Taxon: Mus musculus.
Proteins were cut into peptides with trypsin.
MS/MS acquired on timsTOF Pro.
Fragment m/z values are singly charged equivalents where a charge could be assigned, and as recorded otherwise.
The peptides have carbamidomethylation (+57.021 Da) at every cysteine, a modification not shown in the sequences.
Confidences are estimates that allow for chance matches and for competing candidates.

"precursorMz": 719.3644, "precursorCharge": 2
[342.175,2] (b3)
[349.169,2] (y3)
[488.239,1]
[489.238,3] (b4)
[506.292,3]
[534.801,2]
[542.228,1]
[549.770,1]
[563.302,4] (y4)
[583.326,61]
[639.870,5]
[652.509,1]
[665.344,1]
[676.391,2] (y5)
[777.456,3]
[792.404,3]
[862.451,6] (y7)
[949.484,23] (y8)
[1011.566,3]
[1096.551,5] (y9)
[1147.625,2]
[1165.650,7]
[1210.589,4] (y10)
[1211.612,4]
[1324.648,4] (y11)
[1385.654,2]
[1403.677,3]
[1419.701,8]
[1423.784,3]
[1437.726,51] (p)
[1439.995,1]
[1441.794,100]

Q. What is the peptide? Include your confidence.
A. INNFSADIK(hib)DSK
Match probability: 90%
Could also be: none found

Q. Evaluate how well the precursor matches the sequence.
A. The theoretical m/z is 719.3646, which gives an error of -0.3 ppm.

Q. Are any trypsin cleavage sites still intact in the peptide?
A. The peptide contains none.